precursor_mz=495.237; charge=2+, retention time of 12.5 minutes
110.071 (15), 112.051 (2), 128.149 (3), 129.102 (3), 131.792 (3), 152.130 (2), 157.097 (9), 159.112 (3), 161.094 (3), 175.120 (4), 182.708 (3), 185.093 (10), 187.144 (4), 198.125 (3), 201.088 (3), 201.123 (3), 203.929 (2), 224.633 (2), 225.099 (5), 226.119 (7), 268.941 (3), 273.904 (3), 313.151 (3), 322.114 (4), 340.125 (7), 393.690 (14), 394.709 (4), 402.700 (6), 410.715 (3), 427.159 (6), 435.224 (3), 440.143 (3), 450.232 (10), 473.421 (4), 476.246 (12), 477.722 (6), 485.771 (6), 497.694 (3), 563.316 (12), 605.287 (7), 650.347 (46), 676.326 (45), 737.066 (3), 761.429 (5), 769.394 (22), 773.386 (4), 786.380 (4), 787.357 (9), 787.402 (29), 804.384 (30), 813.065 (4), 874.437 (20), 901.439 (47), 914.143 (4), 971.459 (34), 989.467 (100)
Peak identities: y1 175.120, y4 450.232, y5 563.316, y6 650.347, y7 787.402, y8 874.437, b3 340.125, b4 427.159, y7-H2O 769.394, b3-H2O 322.114, precursor 989.467, imm. H 110.071
Candidate: DSHSITSSR (firm)
Formula: C38H64N14O17
Theoretical neutral mass: 988.4574 Da
Backbone bonds with an ion: 6 of 8
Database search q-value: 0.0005
Source protein: Ubiquitin carboxyl-terminal hydrolase 47 (USP47, Q96K76)
Taxon: Homo sapiens
Observed mass: 988.459 Da
Order not fixed by the main ion series: T6-S8

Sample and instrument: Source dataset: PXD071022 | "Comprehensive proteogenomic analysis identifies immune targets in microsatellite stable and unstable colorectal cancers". In terms of species, the sample is from Homo sapiens. Recorded for this sample: material: primary tumor tissue (colon); clinical group: colorectal adenocarcinoma; extract: HLA class I peptides (W6/32 immunoprecipitation). The peptides were not produced by a protease digestion step. The experiment used Orbitrap Ascend as its mass spectrometer.